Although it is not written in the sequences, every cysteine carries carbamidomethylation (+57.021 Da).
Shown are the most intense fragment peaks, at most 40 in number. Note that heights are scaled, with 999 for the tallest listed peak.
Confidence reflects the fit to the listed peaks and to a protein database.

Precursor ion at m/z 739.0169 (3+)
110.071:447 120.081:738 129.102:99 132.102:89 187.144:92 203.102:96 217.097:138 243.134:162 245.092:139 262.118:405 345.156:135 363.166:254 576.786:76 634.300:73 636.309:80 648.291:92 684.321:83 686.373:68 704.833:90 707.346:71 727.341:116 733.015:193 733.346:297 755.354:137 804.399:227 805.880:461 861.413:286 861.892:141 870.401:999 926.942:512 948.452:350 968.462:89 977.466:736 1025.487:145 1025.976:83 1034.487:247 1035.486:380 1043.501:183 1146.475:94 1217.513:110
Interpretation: unidentified
Precursor neutral mass: 2214.029 Da

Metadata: Sample details: organism: Brassica napus; material: rapeseed protein isolate; extract: alkaline extraction, acid precipitation, soluble at pH 7.2, ultrafiltration 3 kDa. Protease: trypsin. The mass spectrometer used was Orbitrap Exploris 480, with HCD as the fragmentation method.